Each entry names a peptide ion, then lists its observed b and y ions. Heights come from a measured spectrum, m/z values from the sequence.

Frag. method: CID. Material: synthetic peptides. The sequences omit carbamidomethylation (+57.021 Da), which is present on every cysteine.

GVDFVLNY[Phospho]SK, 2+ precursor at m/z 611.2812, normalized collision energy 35
234.145 5 y_2
272.124 10 b_3
352.654 1 y_5^2+
419.193 16 b_4
475.723 4 y_7^2+
477.174 15 y_3
518.261 50 b_5
533.236 32 y_8^2+
582.770 5 y_9^2+
591.217 49 y_4
631.345 25 b_6
704.302 100 y_5
745.388 5 b_7
803.370 40 y_6
950.438 19 y_7
988.418 8 b_8
1065.465 22 y_8
1075.450 3 b_9

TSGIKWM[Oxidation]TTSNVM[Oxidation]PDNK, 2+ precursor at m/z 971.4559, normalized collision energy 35
359.193 31 b_4
460.711 15 y_8^2+
473.235 100 y_4
620.271 38 y_5
673.367 15 b_6
719.339 15 y_6
783.868 15 b_14^2+
792.363 46 y_13^2+
820.402 23 b_7
833.382 8 y_7
877.416 31 y_15^2+
898.403 23 b_16^2+
920.414 23 y_8
921.450 38 b_8
1021.462 15 y_9
1022.498 23 b_9
1109.530 8 b_10
1122.510 31 y_10
1223.573 8 b_11
1269.545 23 y_11
1322.641 38 b_12
1455.624 62 y_12
1469.676 85 b_13
1583.719 8 y_13
1681.756 38 b_15

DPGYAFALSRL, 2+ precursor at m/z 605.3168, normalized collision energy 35
213.087 6 b_2
270.108 12 b_3
288.203 6 y_2
375.235 27 y_3
389.235 3 y_7^2+
433.172 34 b_4
470.766 2 y_8^2+
488.319 22 y_4
499.277 3 y_9^2+
504.209 44 b_5
539.769 100 b_10^2+
547.803 16 y_10^2+
559.356 35 y_5
651.277 24 b_6
706.425 58 y_6
722.314 18 b_7
777.462 99 y_7
835.398 30 b_8
922.430 9 b_9
940.525 10 y_8
997.547 8 y_9
1078.532 4 b_10

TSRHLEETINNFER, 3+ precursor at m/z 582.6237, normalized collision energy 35
175.119 2 y_1
298.169 7 b_5^2+
304.162 4 y_2
340.162 2 y_5^2+
345.188 2 b_3
362.690 26 b_6^2+
396.704 4 y_6^2+
427.212 32 b_7^2+
447.227 4 y_7^2+
451.230 11 y_3
477.736 53 b_8^2+
482.247 12 b_4
511.749 11 y_8^2+
534.278 25 b_9^2+
565.273 27 y_4
591.299 9 b_10^2+
595.331 10 b_5
648.321 10 b_11^2+
679.316 100 y_5
701.341 2 y_11^2+
721.855 6 b_12^2+
724.374 10 b_6
779.392 3 y_12^2+
786.376 9 b_13^2+
792.400 20 y_6
853.416 9 b_7
893.448 13 y_7
954.464 9 b_8
1022.490 10 y_8
1067.548 3 b_9
1151.533 2 y_9

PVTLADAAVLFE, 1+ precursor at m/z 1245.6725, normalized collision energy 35
411.260 2 b_4
482.297 5 b_5
507.281 3 y_4
597.324 19 b_6
668.361 9 b_7
739.398 50 b_8
764.383 1 y_7
835.420 2 y_8
838.467 93 b_9
951.551 100 b_10
1098.619 89 b_11

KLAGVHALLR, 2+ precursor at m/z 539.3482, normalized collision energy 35
175.119 8 y_1
242.186 9 b_2
288.203 8 y_2
305.195 12 y_5^2+
313.223 9 b_3
339.208 2 b_7^2+
354.729 3 y_6^2+
370.245 4 b_4
383.240 16 y_7^2+
395.750 2 b_8^2+
401.287 10 y_3
418.759 64 y_8^2+
452.292 6 b_9^2+
469.313 20 b_5
472.324 25 y_4
475.301 100 y_9^2+
606.372 8 b_6
609.383 72 y_5
677.409 10 b_7
708.452 15 y_6
765.473 40 y_7
790.493 6 b_8
836.510 98 y_8
903.577 11 b_9
949.594 41 y_9

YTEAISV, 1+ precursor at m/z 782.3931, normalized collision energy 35
265.118 5 b_2
389.239 1 y_4
394.161 5 b_3
465.198 44 b_4
518.282 3 y_5
578.282 100 b_5
619.330 2 y_6
665.314 32 b_6

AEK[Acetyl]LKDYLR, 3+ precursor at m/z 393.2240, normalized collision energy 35
201.087 9 b_2
283.650 1 y_4^2+
288.203 4 y_2
306.689 3 b_5^2+
347.698 4 y_5^2+
364.203 4 b_6^2+
371.193 8 b_3
404.240 7 y_6^2+
451.266 5 y_3
484.277 4 b_4
489.293 100 y_7^2+
553.814 28 y_8^2+
566.293 11 y_4

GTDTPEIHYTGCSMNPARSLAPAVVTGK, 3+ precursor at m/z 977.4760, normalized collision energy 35
305.182 4 y_3
375.151 3 b_4
404.250 4 y_4
601.246 1 b_6
633.880 6 y_13^2+
671.409 13 y_7
690.902 3 y_14^2+
714.330 4 b_7
742.446 6 y_8
799.938 4 y_16^2+
832.838 5 b_15^2+
851.389 10 b_8
855.530 5 y_9
879.953 11 y_17^2+
881.364 10 b_16^2+
908.464 11 y_18^2+
942.562 9 y_10
958.988 18 y_19^2+
994.933 3 b_18^2+
1014.453 9 b_9
1038.449 4 b_19^2+
1040.519 41 y_20^2+
1094.991 8 b_20^2+
1098.663 3 y_11
1109.049 100 y_21^2+
1115.500 4 b_10
1130.510 28 b_21^2+
1165.591 20 y_22^2+
1169.700 3 y_12
1172.522 3 b_11
1179.036 1 b_22^2+
1214.555 14 b_23^2+
1230.112 6 y_23^2+
1264.089 19 b_24^2+
1266.753 4 y_13
1278.639 48 y_24^2+
1313.623 15 b_25^2+
1329.162 3 y_25^2+
1332.552 1 b_12
1364.147 4 b_26^2+
1386.676 5 y_26^2+
1392.658 5 b_27^2+
1664.668 3 b_15
1815.920 1 y_18

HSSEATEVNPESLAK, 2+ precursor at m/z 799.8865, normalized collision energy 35
225.098 6 b_2
331.234 6 y_3
418.266 17 y_4
441.173 11 b_4
512.210 14 b_5
613.258 14 b_6
644.361 54 y_6
726.834 6 b_14^2+
742.300 29 b_7
758.404 60 y_7
841.369 37 b_8
857.473 51 y_8
955.412 57 b_9
986.515 40 y_9
1087.563 60 y_10
1158.600 40 y_11
1181.507 17 b_11
1268.539 6 b_12
1287.643 26 y_12
1374.675 100 y_13
1381.623 11 b_13
1452.660 23 b_14
1461.707 34 y_14

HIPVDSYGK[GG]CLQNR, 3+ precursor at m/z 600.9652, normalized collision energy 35
224.139 2 b_4^2+
251.150 20 b_2
289.162 3 y_2
417.220 5 y_3
447.271 1 b_4
466.740 3 y_6^2+
495.251 5 y_7^2+
530.305 4 y_4
556.280 7 b_9^2+
562.298 6 b_5
576.783 2 y_8^2+
620.299 5 y_9^2+
649.330 2 b_6
677.812 4 y_10^2+
690.335 9 y_5
692.838 3 b_11^2+
756.867 3 b_12^2+
775.873 100 y_12^2+
812.394 3 b_7
813.888 3 b_13^2+
832.415 5 y_13^2+
869.415 2 b_8
989.495 3 y_7

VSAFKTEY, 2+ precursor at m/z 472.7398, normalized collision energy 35
182.081 18 y_1
187.108 30 b_2
258.145 3 b_3
379.690 8 y_6^2+
382.203 5 b_7^2+
405.213 5 b_4
412.171 4 y_3
423.206 5 y_7^2+
533.308 2 b_5
540.266 13 y_4
634.356 3 b_6
687.335 31 y_5
758.372 100 y_6
763.398 35 b_7
845.404 29 y_7